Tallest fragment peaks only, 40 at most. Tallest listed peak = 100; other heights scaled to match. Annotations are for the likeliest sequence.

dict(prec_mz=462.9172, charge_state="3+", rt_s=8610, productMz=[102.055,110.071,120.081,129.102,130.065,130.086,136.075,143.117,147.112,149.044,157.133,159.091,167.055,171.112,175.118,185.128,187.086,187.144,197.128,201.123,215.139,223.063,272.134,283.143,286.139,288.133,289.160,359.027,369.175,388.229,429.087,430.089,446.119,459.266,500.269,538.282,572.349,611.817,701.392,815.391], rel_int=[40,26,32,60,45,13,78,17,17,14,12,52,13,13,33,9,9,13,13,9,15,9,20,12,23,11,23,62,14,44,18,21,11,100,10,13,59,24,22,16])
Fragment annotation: 102.055 imm(E) | 143.117 a2 | 157.133 internal IA-CO | 159.091 imm(W) | 171.112 b2 | 175.118 y1 | 185.128 internal IA | 187.144 internal IT-CO | 197.128 internal IT-H2O | 215.139 internal IT | 272.134 y2-NH3 | 286.139 b3 | 288.133 internal TW | 289.160 y2 | 388.229 y3 | 459.266 y4 | 500.269 b5 | 572.349 y5 | 701.392 y6 | 815.391 b7
Candidate sequences:
- LGDITWEIAVNR 99%
Modified residues: none; Chemical formula: C62H99N17O19; Error: -0.4 ppm; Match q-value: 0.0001; Protein match: UNC-52/Perlecan, putative (Bm8494, A0A4E9FES7); Residues: 601-612; Neutral mass: 1385.730 Da

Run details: Species of origin: Brugia malayi. Conditions of this sample: material: whole worms; time: adult male; treatment: PNGase F deglycosylation in 18O water; extract: total tryptic peptides (no enrichment). The protease here was trypsin. Instrument for these spectra: Q Exactive.